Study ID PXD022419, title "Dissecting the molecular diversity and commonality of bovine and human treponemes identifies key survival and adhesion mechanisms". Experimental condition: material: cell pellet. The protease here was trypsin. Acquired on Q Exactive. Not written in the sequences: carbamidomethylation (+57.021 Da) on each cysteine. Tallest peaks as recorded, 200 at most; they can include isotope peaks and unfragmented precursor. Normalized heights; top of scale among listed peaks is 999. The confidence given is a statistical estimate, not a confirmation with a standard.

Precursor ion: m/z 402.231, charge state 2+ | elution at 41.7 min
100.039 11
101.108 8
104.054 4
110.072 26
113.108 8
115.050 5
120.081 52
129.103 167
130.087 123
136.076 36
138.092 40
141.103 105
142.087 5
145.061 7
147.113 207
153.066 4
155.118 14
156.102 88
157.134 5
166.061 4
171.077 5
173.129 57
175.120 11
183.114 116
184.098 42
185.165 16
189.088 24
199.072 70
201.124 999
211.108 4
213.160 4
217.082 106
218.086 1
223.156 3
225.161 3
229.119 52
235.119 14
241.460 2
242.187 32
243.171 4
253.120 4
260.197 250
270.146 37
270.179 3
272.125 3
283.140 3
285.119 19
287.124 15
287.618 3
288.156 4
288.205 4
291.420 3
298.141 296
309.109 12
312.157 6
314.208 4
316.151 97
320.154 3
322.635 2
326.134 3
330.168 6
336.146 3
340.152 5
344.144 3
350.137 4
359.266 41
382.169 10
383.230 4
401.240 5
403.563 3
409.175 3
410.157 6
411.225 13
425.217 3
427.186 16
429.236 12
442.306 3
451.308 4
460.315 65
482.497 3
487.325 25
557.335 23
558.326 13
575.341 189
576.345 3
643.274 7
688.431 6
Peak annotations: immonium K at 101.108 | y1-H2O at 129.103 | y1-NH3 at 130.087 | y1 at 147.113 | internal VL-CO at 185.165 | internal DT-CO at 189.088 | internal DT-H2O at 199.072 | a2 at 201.124 | b2-H2O at 211.108 | internal VL at 213.160 | internal DT at 217.082 | internal DT iso1 at 218.086 | b2 at 229.119 | y2-H2O at 242.187 | y2-NH3 at 243.171 | y2 at 260.197 | internal LDT-H2O at 312.157 | internal TVL at 314.208 | a3 at 316.151 | b3-H2O at 326.134 | internal LDT at 330.168 | b3 at 344.144 | y3 at 359.266 | b4-H2O at 427.186 | internal LDTV at 429.236 | y4-H2O at 442.306 | y4 at 460.315 | y5-H2O at 557.335 | y5 at 575.341 | y5 iso1 at 576.345 | y6 at 688.431
Leading candidate: DLDTVLK
Estimated probability: 99%
Modifications: none | Monoisotopic mass: 802.4436 Da | Bond coverage: 6 of 6 | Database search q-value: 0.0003